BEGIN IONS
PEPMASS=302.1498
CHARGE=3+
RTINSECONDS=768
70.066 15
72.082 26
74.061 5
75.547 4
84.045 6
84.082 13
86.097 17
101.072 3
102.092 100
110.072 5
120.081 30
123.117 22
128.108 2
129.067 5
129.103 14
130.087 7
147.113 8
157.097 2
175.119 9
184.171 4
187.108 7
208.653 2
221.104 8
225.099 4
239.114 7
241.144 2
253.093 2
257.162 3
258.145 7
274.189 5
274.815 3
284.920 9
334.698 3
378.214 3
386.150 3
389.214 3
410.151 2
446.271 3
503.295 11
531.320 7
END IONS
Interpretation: THM[Oxidation]PFQK
Confidence: leaning
Other contenders: none found
Labelled peaks:
P immonium: 70.066
y1^2: 74.061
Q-NH3 immonium: 84.045
K-NH3 immonium: 84.082
Q immonium: 101.072
H immonium: 110.072
F immonium: 120.081
y1-H2O: 129.103
y1-NH3: 130.087
y1: 147.113
b2-H2O: 221.104
b2: 239.114
y2-H2O: 257.162
y2-NH3: 258.145
b3: 386.150

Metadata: Material from Homo sapiens was analysed. The study maps proteins released by human myeloid cells undergoing TNF-induced apoptosis or necroptosis using label-free proteomics in time-course experiments. These runs are total proteomes of cells treated with vehicle, a caspase inhibitor, or TNF plus a SMAC mimetic for 1 to 7 hours. Proteins were proteolysed with trypsin. The peptide ions were fragmented by HCD.